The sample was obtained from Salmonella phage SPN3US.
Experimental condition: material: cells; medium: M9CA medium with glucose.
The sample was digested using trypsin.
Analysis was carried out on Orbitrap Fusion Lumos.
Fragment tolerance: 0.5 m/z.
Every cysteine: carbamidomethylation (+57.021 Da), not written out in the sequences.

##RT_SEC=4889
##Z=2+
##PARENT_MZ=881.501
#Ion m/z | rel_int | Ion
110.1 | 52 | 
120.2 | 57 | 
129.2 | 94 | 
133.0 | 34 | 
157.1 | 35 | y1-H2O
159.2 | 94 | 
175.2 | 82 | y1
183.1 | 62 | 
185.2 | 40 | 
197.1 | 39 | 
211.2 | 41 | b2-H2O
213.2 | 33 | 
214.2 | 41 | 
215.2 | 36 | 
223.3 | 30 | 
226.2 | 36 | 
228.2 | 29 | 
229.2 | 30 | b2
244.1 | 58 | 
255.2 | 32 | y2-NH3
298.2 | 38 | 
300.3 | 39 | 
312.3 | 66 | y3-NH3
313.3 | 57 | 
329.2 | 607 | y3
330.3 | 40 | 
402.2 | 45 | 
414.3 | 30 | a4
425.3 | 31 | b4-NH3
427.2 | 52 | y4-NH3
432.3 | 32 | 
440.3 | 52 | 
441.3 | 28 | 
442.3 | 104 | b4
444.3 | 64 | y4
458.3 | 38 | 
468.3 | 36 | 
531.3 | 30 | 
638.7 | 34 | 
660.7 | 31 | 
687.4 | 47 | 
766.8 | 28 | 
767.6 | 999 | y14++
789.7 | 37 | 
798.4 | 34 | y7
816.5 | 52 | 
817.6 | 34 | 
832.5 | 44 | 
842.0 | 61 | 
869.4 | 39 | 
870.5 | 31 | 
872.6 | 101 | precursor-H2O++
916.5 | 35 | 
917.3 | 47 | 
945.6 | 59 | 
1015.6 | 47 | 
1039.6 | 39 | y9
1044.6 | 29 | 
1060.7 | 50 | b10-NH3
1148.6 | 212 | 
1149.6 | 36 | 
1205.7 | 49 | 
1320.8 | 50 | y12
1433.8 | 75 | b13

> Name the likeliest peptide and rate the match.
LDGRPLAQLLQLDGPR
Probability: 0.99

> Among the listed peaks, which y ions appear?
y1, y3, y4, y7, y9, y12 and y14.